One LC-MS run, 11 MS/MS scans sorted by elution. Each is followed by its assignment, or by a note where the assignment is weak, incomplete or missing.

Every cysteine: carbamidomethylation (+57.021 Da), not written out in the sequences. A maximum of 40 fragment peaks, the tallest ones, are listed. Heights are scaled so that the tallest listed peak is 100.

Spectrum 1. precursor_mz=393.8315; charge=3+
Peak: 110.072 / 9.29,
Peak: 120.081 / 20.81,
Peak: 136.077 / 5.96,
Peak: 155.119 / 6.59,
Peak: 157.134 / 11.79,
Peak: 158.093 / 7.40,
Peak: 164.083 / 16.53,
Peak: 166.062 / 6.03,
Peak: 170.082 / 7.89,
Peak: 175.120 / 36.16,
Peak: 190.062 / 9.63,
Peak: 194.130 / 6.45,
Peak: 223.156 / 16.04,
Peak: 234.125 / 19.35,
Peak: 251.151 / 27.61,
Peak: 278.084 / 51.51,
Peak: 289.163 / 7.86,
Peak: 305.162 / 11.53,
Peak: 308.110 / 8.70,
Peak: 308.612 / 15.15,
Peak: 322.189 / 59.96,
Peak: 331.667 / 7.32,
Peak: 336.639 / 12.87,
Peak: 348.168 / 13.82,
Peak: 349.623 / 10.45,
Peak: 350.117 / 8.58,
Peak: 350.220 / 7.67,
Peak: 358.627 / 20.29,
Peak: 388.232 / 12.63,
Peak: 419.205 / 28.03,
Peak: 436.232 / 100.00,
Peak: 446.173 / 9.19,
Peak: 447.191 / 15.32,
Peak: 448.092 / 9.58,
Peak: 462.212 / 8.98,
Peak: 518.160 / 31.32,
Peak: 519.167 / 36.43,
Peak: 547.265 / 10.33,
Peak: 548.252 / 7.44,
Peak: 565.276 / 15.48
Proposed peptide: LHVDPENFR with an iron(III) ion in place of three protons (+52.911 Da); the site is not settled, probability 90%
Fragment ions: y3 at 436.232, y2 at 322.189, y1 at 175.120, b4 at 518.160, y3-NH3 at 419.205, b2 at 251.151, F immonium at 120.081, a2 at 223.156, y4 at 565.276, y2-NH3 at 305.162, y4-H2O at 547.265, H immonium at 110.072, b5^2+ at 308.110, b3 at 350.220, y4-NH3 at 548.252, y1-NH3 at 158.093, y5^2+ at 331.667

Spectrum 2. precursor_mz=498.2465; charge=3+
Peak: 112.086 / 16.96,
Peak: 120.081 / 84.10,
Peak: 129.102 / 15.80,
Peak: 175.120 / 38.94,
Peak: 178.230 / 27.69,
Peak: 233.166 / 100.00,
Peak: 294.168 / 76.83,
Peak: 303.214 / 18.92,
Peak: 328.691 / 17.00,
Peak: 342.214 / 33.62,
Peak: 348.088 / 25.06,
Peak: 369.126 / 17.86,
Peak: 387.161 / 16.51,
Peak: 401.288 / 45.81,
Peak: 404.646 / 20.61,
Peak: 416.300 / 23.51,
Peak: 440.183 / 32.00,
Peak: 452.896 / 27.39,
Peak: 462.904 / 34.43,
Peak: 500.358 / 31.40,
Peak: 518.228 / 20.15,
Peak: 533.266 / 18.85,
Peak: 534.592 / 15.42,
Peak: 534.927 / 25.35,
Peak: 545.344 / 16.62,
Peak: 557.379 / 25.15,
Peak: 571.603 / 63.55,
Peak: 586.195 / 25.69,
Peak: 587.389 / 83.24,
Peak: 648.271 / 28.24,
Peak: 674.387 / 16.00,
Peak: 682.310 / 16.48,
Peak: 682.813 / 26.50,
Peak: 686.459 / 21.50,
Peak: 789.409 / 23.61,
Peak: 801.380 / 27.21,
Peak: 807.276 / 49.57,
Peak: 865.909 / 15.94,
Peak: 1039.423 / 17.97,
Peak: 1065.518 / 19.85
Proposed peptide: RHPEYAVSVLLR plus an iron(III) ion in place of three protons (+52.911 Da), site not determined, probability 90%
Protein's organism: Bos taurus
Fragment ions: y5 at 587.389, b2 at 294.168, b6 at 807.276, y3 at 401.288, y1 at 175.120, y4 at 500.358, y6 at 686.459, R-NH3 immonium at 112.086

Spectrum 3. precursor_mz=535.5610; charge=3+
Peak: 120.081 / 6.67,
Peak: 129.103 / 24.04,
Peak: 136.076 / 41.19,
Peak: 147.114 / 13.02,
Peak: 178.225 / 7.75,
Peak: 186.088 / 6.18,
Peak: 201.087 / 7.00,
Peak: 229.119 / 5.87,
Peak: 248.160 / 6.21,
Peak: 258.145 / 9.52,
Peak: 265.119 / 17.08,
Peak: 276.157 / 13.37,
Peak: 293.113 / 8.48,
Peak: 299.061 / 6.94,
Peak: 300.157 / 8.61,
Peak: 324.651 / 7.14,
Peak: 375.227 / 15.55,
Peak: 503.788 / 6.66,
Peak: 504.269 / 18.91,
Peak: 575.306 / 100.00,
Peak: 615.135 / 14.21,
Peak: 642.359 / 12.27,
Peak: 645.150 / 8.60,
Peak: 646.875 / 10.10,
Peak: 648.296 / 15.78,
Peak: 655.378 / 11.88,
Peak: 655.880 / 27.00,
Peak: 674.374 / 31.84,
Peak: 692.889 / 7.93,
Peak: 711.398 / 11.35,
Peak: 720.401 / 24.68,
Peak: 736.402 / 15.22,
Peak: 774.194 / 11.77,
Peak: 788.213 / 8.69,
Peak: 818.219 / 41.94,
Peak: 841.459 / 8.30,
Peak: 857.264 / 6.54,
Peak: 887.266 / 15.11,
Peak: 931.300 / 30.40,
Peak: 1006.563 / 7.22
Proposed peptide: GQFSTDELVAEVEK with an iron(III) ion in place of three protons (+52.911 Da); the site is not settled, probability 90%
Fragment ions: y5 at 575.306, b7 at 818.219, y6 at 674.374, b8 at 931.300, y1-H2O at 129.103, y4 at 504.269, y3 at 375.227, y2 at 276.157, y1 at 147.114, y2-H2O at 258.145, int(VAE) at 300.157, int(AE) at 201.087, F immonium at 120.081, b2 at 186.088, int(EV) at 229.119

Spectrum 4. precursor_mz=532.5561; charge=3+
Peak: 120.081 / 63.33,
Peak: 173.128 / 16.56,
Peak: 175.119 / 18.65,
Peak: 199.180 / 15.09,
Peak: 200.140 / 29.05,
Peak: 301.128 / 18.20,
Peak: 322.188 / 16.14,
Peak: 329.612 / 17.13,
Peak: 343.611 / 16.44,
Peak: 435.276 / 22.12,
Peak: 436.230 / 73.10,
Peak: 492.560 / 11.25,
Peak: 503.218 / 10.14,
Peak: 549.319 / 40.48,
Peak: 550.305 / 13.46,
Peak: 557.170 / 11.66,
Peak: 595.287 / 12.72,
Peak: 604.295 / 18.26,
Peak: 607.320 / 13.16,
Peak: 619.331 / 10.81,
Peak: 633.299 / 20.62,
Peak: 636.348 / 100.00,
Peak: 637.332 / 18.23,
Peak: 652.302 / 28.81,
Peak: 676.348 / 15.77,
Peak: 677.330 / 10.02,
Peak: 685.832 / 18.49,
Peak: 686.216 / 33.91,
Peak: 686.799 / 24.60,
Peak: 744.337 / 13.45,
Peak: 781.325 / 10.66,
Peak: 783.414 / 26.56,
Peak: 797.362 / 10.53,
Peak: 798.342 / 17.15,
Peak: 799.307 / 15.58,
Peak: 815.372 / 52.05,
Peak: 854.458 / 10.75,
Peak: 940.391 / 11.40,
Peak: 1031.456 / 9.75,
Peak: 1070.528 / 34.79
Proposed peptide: ARFEELCSDLFR with an iron(III) ion in place of three protons (+52.911 Da); the site is not settled, probability 90%
Fragment ions: F immonium at 120.081, b5 at 686.216, y3 at 435.276, y1 at 175.119, y5 at 637.332, b5^2+ at 343.611, y2 at 322.188, b6 at 799.307, y4 at 550.305, b4 at 557.170, y5-H2O at 619.331, y6 at 797.362

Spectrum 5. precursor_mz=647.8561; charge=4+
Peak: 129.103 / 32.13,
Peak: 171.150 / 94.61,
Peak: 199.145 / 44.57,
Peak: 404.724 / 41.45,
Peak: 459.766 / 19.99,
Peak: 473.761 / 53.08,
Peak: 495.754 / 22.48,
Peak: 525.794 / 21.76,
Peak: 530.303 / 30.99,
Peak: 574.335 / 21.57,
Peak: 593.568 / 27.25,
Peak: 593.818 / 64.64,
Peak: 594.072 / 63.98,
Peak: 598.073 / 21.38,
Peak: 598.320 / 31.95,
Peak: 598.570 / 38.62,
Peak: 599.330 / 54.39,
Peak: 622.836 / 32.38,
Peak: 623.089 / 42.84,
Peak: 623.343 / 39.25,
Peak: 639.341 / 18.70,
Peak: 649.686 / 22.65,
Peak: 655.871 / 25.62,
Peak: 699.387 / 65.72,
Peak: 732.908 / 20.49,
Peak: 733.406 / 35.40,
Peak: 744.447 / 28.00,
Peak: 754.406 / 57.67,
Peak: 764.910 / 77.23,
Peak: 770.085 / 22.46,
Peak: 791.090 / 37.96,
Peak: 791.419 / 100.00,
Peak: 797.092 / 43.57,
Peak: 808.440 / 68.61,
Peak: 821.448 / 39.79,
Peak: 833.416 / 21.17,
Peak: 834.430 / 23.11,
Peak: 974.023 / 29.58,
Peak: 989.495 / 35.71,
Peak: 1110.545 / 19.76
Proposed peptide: VVQGKEPAHLMSLFGGKPM[Oxidation]IIYR isolated at M+1, probability 90%
Elemental formula: C118H191N31O30S2 | Share of listed intensity explained: 74% | Cleavages seen: 11 of 22 | Protein's organism: Bos taurus
Fragment ions: y6-NH3 at 791.419, a2 at 171.150, y13^2+ at 764.910, y6 at 808.440, y12^2+ at 699.387, y20^3+ at 754.406, y10^2+ at 599.330, b9^2+ at 473.761, b2 at 199.145, y21^3+ at 797.092, y22^4+ isotope at 623.089, y6^2+ at 404.724, y14^2+ at 821.448, y22^4+ 2nd isotope at 623.343, y21^4+ 2nd isotope at 598.570, y13-CH4SO^2+ isotope at 733.406, y22^4+ at 622.836, y21^4+ isotope at 598.320, b10^2+ at 530.303, y17^2+ at 974.023, y6-CH4SO at 744.447, y11^2+ at 655.871, y17^3+ at 649.686, y9^2+ at 525.794, y21^4+ at 598.073, y13-CH4SO^2+ at 732.908, b12^2+ at 639.341

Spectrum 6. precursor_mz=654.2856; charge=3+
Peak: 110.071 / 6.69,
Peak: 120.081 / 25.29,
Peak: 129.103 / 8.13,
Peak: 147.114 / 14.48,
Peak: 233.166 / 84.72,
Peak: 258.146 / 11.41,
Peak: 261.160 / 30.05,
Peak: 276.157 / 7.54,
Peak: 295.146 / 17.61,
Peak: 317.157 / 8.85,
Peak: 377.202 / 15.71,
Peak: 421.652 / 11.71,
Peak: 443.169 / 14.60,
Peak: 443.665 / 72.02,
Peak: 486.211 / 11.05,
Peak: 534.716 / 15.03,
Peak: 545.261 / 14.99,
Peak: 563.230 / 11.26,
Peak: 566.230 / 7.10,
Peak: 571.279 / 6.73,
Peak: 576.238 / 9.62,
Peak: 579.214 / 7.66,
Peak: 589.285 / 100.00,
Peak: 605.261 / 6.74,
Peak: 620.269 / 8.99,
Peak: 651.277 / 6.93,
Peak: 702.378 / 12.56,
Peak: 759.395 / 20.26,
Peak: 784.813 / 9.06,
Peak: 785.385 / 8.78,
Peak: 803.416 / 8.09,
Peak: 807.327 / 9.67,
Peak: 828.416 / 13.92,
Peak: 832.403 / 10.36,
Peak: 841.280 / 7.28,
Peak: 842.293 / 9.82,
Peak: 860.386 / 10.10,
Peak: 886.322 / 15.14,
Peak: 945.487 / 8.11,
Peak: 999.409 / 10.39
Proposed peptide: LFTFHADICTLPDTEK + an iron(III) ion in place of three protons (+52.911 Da) (site open), probability 40%
Fragment ions: y5 at 589.285, a2 at 233.166, b2 at 261.160, F immonium at 120.081, y5^2+ at 295.146, y3 at 377.202, y1 at 147.114, y2-H2O at 258.146, y1-H2O at 129.103, y7 at 803.416, y2 at 276.157, y5-H2O at 571.279, H immonium at 110.071

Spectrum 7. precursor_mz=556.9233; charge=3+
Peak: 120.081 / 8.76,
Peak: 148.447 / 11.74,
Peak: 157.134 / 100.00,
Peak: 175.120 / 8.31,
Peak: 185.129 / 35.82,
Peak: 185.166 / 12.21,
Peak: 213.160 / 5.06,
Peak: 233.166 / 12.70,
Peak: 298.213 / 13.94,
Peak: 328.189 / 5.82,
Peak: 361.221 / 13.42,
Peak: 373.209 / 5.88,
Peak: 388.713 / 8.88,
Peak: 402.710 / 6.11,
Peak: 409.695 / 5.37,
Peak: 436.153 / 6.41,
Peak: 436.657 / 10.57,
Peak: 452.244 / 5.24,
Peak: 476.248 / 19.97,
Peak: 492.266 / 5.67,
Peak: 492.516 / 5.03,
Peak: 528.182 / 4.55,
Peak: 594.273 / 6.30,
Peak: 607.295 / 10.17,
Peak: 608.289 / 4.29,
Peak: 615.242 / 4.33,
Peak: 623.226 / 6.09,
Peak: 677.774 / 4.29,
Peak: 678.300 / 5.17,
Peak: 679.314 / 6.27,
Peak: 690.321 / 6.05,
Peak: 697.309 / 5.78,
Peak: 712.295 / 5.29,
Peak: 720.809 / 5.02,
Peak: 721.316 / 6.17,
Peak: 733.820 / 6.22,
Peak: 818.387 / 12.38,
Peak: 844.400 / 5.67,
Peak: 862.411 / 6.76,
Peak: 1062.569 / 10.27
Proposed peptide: AILVDLEPGTMDSVR and an iron(III) ion in place of three protons (+52.911 Da), position not fixed by the fragments, probability 90%
Fragment ions: a2 at 157.134, b2 at 185.129, y4 at 476.248, b3 at 298.213, y3 at 361.221, int(LV-CO) at 185.166, y5 at 607.295, y1 at 175.120, y8 at 862.411, y13-H2O^2+ at 733.820, y6-H2O at 690.321, y8-H2O at 844.400, b6 at 678.300, int(LV) at 213.160

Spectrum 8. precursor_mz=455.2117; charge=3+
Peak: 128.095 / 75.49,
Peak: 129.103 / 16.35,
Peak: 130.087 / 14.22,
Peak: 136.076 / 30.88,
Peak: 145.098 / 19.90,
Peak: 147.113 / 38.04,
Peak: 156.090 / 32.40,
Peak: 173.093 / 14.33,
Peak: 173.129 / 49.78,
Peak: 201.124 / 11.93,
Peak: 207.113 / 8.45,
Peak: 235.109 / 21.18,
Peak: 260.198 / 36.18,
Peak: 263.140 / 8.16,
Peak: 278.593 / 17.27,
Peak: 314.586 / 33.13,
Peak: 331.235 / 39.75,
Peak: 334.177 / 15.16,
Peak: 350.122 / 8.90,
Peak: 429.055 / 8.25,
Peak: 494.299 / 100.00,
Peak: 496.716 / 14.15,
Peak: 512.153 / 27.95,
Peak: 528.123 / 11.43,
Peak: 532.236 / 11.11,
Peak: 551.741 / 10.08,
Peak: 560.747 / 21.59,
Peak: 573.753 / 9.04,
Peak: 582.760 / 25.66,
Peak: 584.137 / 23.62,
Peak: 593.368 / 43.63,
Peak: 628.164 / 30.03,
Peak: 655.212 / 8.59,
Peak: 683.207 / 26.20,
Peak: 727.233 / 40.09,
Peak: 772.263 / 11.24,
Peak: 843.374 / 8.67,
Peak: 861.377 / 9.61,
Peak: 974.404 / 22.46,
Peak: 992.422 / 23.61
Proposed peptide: TVTAMDVVYALK + an iron(III) ion in place of three protons (+52.911 Da) (site open), probability 90%
Fragment ions: y4 at 494.299, a2 at 173.129, y5 at 593.368, y3 at 331.235, y1 at 147.113, y2 at 260.198, Y immonium at 136.076, y1-H2O at 129.103, int(VYA) at 334.177, y1-NH3 at 130.087, b2 at 201.124

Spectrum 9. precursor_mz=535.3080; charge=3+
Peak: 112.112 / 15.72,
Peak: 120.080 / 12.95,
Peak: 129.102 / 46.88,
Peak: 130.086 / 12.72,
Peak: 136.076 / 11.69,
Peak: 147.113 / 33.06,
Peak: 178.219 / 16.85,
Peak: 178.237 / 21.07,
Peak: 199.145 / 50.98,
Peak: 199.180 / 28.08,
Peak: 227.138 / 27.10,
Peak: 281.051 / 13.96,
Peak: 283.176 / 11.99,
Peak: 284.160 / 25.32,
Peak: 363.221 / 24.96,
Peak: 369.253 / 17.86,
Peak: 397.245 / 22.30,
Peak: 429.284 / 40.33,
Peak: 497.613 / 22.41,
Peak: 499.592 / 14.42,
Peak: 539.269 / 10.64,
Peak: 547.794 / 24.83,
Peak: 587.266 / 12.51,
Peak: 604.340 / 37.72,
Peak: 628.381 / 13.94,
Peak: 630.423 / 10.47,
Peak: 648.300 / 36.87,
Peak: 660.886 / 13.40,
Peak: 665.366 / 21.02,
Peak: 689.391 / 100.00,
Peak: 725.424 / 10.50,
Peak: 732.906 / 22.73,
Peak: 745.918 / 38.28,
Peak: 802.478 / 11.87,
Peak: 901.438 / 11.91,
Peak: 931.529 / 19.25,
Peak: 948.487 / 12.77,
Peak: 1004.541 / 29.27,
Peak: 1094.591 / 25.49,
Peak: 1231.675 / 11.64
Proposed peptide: [Delta:H(2)C(2)]-ISGLIYEETRGVLK, probability 65%
Fragment ions: y12^2+ at 689.391, a2 at 199.145, y1-H2O at 129.102, y10^2+ at 604.340, y1 at 147.113, b2 at 227.138, y9 at 1094.591, b3 at 284.160, y9^2+ at 547.794, y13^2+ at 732.906, b4 at 397.245, y8 at 931.529, a1 at 112.112, y11^2+ at 660.886, y1-NH3 at 130.086, y7 at 802.478, Y immonium at 136.076

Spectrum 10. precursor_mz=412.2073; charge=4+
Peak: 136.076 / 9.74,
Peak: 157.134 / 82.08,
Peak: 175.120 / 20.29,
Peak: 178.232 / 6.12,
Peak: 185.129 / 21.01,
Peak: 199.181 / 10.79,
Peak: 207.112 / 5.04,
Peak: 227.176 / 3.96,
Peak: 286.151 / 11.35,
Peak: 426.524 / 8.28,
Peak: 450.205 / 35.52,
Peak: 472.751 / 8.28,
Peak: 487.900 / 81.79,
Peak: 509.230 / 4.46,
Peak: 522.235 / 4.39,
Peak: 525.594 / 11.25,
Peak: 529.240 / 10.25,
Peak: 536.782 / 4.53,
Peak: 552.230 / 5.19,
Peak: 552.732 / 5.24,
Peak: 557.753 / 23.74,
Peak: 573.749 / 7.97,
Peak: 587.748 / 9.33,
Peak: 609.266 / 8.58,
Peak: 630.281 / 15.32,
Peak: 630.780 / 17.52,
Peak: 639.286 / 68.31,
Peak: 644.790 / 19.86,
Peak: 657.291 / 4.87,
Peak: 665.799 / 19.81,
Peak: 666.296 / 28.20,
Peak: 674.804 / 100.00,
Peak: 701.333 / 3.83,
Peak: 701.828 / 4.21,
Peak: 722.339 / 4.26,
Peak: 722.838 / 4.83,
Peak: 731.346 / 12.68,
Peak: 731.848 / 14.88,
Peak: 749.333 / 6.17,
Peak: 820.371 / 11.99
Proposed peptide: ALLAYAFALAGNQER and a calcium ion in place of two protons (+37.947 Da), position not fixed by the fragments, probability 40%
Fragment ions: y12^2+ at 674.804, a2 at 157.134, y11^2+ at 639.286, y12-NH3^2+ at 666.296, y10^2+ at 557.753, b2 at 185.129, y1 at 175.120, y12-H2O^2+ at 665.799, y11-H2O^2+ isotope at 630.780, y11-H2O^2+ at 630.281, y13^2+ isotope at 731.848, y13^2+ at 731.346, int(LL-CO) at 199.181, Y immonium at 136.076, y13-NH3^2+ at 722.838, y9^2+ at 522.235, y13-H2O^2+ at 722.339, int(LL) at 227.176

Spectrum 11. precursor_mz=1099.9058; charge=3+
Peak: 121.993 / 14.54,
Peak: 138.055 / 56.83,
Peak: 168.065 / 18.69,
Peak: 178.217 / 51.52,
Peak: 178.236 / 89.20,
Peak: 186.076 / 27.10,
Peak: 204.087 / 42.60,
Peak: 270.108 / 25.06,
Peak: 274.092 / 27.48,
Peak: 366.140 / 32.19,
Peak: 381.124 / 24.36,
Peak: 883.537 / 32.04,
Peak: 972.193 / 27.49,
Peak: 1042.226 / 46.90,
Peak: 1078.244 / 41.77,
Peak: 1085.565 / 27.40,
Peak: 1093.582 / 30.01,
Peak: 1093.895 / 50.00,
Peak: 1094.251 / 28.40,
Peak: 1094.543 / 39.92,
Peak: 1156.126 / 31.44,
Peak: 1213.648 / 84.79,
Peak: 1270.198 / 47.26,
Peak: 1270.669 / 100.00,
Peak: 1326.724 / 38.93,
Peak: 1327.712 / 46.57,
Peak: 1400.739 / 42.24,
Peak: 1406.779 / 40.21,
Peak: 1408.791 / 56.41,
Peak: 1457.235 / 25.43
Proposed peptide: DGPLN[Deamidated]M[Oxidation]ILDDGGDLTNLIHTKYPQLLSGIR isolated at M+1, probability 35%; or DGPLNM[Oxidation]ILDDGGDLTNLIHTKYPQLLSGIR isolated at M+2, probability 25%
Either deamidation, or the instrument picked a heavier isotope.
Fragment ions under the best match: y22^2+ at 1213.648, precursor-NH3^3+ at 1093.895, y23^2+ at 1270.198, y24^2+ at 1326.724, y8 at 883.537, y21^2+ at 1156.126, precursor-H2O^3+ at 1093.582, b3 at 270.108

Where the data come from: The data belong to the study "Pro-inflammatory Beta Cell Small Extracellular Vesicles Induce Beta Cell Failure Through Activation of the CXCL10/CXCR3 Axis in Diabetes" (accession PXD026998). Organism of origin: Mus musculus. Sample details: strain: MIN6; material: small extracellular vesicles from beta cells; treatment: pro-inflammatory cytokines. The protease used was trypsin. Tandem mass spectra were obtained on Orbitrap Fusion Lumos by means of HCD fragmentation.